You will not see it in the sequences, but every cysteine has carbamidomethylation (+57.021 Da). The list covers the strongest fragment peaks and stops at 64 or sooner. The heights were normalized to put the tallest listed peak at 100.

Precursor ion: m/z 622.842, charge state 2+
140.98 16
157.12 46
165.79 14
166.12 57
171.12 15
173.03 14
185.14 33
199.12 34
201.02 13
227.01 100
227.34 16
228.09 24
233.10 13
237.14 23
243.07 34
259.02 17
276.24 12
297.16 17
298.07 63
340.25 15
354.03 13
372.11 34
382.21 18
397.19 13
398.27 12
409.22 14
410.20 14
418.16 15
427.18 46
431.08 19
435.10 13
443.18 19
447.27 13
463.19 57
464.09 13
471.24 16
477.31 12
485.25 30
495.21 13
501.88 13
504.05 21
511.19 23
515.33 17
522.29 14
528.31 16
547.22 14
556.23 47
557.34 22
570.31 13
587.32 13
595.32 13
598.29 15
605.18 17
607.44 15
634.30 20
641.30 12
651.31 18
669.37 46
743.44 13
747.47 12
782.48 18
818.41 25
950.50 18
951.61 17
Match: AILEEILPEAF, 0.99
PTMs: none; Elemental formula: C59H93N11O18; Source protein: Protein translocase subunit SecA (secA, Q10VW7); Organism: Trichodesmium erythraeum; Measured neutral mass: 1243.669 Da; Specificity: one end was not made by the enzyme; Order not shown by the fragments: A1-I2, P8-E9
Peak labels:
166.12,y1
237.14,y2
463.19,y4
818.41,y7
185.14,b2
298.07,b3
427.18,b4
556.23,b5
669.37,b6
782.48,b7
409.22,b4-H2O
651.31,b6-H2O
157.12,a2
528.31,a5
464.09,y4 M+1
557.34,b5 M+1

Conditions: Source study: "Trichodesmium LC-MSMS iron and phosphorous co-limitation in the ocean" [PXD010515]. Species sampled: Trichodesmium erythraeum IMS101. Sample details: strain: IMS101. Proteolysis was carried out with trypsin. Recorded on Orbitrap Fusion. Fragment tolerance: 0.5 m/z.